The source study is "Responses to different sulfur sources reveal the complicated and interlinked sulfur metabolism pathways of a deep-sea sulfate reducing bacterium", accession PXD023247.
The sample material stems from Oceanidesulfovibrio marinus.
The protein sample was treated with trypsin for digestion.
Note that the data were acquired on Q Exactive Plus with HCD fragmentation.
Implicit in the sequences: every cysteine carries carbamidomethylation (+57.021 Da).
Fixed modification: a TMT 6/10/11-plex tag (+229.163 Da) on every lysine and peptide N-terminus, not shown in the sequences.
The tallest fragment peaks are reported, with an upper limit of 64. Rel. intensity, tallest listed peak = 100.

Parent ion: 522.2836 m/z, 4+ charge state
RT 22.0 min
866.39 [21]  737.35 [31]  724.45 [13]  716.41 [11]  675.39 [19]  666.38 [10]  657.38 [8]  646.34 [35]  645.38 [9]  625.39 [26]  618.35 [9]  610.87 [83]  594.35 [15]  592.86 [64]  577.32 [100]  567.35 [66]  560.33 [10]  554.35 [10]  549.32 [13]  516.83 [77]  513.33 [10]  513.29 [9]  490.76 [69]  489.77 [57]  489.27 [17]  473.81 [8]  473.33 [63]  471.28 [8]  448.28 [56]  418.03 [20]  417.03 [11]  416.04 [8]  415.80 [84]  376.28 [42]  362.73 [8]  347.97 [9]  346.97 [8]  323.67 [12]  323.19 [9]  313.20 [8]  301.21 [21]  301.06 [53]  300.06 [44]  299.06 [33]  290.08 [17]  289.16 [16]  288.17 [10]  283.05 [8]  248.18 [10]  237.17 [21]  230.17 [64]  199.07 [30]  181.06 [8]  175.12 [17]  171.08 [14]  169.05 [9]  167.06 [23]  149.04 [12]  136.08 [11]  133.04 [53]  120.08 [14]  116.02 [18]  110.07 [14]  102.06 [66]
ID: AFECESTSDKPK
Chance of being right: 99%
Modifications: only the fixed ones
Elemental formula: C82[13C]12H151N18[15N]3O29S
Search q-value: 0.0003
Marked peaks: 577.32 [b3]; 415.80 [y3++]; 610.87 [y7++]; 516.83 [y5++]; 567.35 [y6++]; 102.06 [Imm-E]; 230.17 [cleaved tag]; 473.33 [y2]; 448.28 [b2]; 133.04 [Imm-C(cam)]; 376.28 [y1]; 737.35 [b4]; 237.17 [y2++]; 866.39 [b5]; 301.21 [b1]; 675.39 [y8++]; 290.08 [int. EC]; 120.08 [Imm-F]; 549.32 [a3]; 666.38 [y8-H2O++]; 560.33 [int. SDK]; 657.38 [int. SDKP]